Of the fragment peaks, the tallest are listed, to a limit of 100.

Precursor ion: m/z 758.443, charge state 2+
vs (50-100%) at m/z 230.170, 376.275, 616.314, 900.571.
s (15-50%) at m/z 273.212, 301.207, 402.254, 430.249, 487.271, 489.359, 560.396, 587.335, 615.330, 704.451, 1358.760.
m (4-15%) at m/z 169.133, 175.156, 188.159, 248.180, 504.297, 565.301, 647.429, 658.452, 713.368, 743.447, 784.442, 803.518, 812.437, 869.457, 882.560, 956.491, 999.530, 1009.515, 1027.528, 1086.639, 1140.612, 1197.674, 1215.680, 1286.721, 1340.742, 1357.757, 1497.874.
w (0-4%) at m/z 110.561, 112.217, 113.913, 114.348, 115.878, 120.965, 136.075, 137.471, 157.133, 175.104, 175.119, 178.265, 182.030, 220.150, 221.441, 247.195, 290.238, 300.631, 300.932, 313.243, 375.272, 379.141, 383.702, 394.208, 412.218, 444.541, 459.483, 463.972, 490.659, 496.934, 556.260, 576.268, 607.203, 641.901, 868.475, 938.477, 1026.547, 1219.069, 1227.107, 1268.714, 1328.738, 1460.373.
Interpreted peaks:
y1+ +K[+229.1629]: 376.275
y2+ +L: 489.359
y3+ +A: 560.396
y4+ +S: 647.429
y5+ +G: 704.451
y6+ +V: 803.518
y7+ +P: 900.571
y9+ +GQ[+0.9840]: 1086.639
y10+ +E: 1215.680
b1+ +[+229.1629]-A: 301.207
b2+ +E: 430.249
b3+ +G: 487.271
b4+ +Q[+0.9840]: 616.314
b5+ +P: 713.368
b6+ +V: 812.437
b7+ +G: 869.457
b8+ +S: 956.491
b9+ +A: 1027.528
b10+ +L: 1140.612
y7-H2O+: 882.560
y10-H2O+: 1197.674
b8-H2O+: 938.477
b9-H2O+: 1009.515
a1+: 273.212
a2+: 402.254
a6+: 784.442
a9+: 999.530
PVGSA internal: 412.218
intact tag: 230.170
Proposed peptide: [+229.1629]-AEGQ[+0.9840]PVGSALK[+229.1629] (99%)
Modified residues: a TMT 6/10/11-plex tag on the N-terminus, deamidation on Q4 and a TMT 6/10/11-plex tag on K11; Calculated mass: 1514.8710 Da; Intensity explained: 69%; Protein: Leucine-rich PPR motif-containing protein, mitochondrial (Lrpprc, Q6PB66); Residues: 672-682; Protein's organism: Mus musculus; Order taken from the database: none

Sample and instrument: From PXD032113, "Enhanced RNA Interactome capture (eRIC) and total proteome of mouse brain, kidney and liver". The biological source of the sample is Mus musculus. Ex vivo enhanced RNA interactome capture (eRIC) was used to define the RNA-bound proteomes of mouse brain, kidney and liver, comparing UV-crosslinked organ cryosections with non-crosslinked controls and with the total proteome input. Recorded for this sample: strain: C57BL/6J; genotype: wild type. Proteins were proteolysed with trypsin. Instrument | Orbitrap Fusion Lumos.